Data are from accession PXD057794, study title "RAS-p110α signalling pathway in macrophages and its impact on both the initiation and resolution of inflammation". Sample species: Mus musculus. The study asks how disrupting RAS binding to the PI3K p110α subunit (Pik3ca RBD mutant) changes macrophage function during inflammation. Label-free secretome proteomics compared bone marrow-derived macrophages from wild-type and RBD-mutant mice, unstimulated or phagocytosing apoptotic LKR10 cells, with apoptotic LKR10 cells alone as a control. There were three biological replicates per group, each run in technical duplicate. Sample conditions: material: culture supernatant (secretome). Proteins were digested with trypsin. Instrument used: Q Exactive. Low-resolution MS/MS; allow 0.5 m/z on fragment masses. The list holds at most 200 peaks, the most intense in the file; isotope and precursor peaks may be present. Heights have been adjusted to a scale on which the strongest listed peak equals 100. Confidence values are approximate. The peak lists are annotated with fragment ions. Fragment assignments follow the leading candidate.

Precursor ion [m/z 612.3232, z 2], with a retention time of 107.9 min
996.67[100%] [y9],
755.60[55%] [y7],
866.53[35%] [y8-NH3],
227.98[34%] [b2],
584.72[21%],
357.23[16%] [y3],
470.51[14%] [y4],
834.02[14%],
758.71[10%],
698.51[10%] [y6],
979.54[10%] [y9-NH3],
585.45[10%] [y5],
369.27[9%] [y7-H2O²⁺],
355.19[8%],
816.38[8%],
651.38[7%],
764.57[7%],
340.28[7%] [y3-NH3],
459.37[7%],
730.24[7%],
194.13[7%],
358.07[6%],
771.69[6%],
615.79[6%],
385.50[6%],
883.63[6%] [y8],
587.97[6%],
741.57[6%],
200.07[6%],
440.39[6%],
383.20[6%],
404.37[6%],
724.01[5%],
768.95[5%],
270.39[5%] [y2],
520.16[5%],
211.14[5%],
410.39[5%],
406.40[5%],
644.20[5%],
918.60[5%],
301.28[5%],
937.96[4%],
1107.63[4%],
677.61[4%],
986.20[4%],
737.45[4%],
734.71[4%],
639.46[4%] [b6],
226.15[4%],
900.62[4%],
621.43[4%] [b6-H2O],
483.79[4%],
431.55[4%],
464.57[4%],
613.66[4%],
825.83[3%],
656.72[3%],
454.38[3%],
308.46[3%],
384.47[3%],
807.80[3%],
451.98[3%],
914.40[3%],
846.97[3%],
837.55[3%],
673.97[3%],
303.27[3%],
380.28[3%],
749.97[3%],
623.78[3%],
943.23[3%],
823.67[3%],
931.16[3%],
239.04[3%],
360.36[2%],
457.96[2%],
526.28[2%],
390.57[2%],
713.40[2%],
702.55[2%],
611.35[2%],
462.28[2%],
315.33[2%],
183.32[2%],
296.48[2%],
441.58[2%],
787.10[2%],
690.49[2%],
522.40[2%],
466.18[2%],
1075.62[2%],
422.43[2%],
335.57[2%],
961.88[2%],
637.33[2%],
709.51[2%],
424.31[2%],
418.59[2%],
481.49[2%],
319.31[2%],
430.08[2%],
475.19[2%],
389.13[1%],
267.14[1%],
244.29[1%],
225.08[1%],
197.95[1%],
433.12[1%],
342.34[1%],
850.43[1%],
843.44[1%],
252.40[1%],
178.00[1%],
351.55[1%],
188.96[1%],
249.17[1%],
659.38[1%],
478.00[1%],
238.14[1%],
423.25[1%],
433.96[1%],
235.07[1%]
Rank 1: VQLQGLDLSHN - 0.99
Theoretical neutral mass: 1222.6306 Da
Matched intensity: 45%
Bonds covered: 8 of 10
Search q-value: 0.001
Protein: Monocyte differentiation antigen CD14 (Cd14, P10810)
Position in protein: 245-255
Species: Mus musculus
Measured neutral mass: 1222.632 Da
Order not shown by the fragments: V1-Q2, H10-N11